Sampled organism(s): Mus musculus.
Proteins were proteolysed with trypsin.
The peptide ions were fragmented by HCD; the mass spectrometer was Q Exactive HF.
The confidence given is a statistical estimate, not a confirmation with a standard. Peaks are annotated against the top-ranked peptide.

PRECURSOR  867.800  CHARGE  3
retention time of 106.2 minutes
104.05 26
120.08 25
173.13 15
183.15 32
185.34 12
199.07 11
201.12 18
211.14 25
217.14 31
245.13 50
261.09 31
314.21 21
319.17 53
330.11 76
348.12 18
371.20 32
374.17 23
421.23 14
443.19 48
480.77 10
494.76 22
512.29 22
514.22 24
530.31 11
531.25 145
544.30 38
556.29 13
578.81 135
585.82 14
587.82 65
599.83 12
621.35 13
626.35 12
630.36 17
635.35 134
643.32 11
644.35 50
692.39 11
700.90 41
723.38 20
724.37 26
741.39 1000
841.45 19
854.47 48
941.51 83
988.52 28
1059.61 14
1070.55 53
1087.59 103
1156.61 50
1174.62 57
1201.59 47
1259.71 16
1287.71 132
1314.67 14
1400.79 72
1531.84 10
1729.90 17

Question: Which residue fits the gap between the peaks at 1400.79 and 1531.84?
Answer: Subtraction gives 131.05, which matches the residue mass of methionine (M) (131.04).

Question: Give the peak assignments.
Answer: [(319.17, "y3 +RGS"), (531.25, "y5 +PD"), (741.39, "y7 +PL"), (371.20, "y7 2+"), (854.47, "y8 +I"), (941.51, "y9 +S"), (1070.55, "y10 +E"), (1201.59, "y11 +M"), (1314.67, "y12 +L"), (841.45, "b8"), (421.23, "b8 2+"), (988.52, "b9 +F"), (494.76, "b9 2+"), (1087.59, "b10 +V"), (544.30, "b10 2+"), (1174.62, "b11 +S"), (587.82, "b11 2+"), (1287.71, "b12 +I"), (1400.79, "b13 +L"), (700.90, "b13 2+"), (1531.84, "b14 +M"), (514.22, "y5-NH3"), (723.38, "y7-H2O"), (724.37, "y7-NH3"), (1156.61, "b11-H2O"), (578.81, "b11-H2O 2+"), (635.35, "b12-H2O 2+"), (1729.90, "b16-H2O"), (1259.71, "a12"), (173.13, "SI-CO internal"), (183.15, "IP-CO internal"), (201.12, "SI internal"), (211.14, "IP internal"), (217.14, "LM-CO internal"), (245.13, "LM internal"), (261.09, "ME internal"), (314.21, "SIL internal"), (330.11, "MES-H2O internal"), (348.12, "MES internal"), (374.17, "LME internal"), (104.05, "imm(M)"), (120.08, "imm(F)")]

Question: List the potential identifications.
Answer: AAAQTLERFVSILMESIPLPDRGS, probability 0.99